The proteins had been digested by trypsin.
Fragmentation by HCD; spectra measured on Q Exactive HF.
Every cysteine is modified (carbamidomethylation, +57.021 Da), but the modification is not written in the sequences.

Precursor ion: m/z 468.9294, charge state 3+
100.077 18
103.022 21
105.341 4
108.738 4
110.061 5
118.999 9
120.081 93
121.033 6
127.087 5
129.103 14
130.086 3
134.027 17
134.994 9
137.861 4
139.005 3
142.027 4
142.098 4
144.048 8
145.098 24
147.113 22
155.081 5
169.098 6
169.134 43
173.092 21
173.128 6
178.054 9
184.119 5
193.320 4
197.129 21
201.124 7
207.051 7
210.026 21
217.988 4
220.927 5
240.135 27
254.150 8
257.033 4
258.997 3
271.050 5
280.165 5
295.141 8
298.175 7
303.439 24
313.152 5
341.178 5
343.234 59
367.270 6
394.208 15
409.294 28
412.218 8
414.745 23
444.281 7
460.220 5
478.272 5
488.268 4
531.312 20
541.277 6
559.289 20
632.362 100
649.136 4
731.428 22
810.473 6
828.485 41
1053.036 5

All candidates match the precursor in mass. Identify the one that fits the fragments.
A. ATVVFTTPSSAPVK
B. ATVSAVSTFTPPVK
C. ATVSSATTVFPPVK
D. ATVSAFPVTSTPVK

D, peptide ATVSAFPVTSTPVK. b and y ions matched in the spectrum: 3 for A, 3 for B, 3 for C and 9 for D.

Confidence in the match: 99%
Fragment matches:
- 632.362: y6
- 120.081: imm. F
- 343.234: y3
- 169.134: internal PV-CO
- 828.485: y8
- 145.098: a2
- 414.745: y8++
- 147.113: y1
- 731.428: y7
- 197.129: internal PV
- 173.092: b2
- 559.289: b6-H2O
- 531.312: y5
- 129.103: y1-H2O
- 412.218: b5-H2O
- 254.150: b3-H2O
- 298.175: internal PVT
- 201.124: internal TV
- 444.281: y4
- 810.473: y8-H2O
- 173.128: internal TV-CO
- 155.081: b2-H2O
- 341.178: b4-H2O
- 280.165: internal PVT-H2O
- 130.086: y1-NH3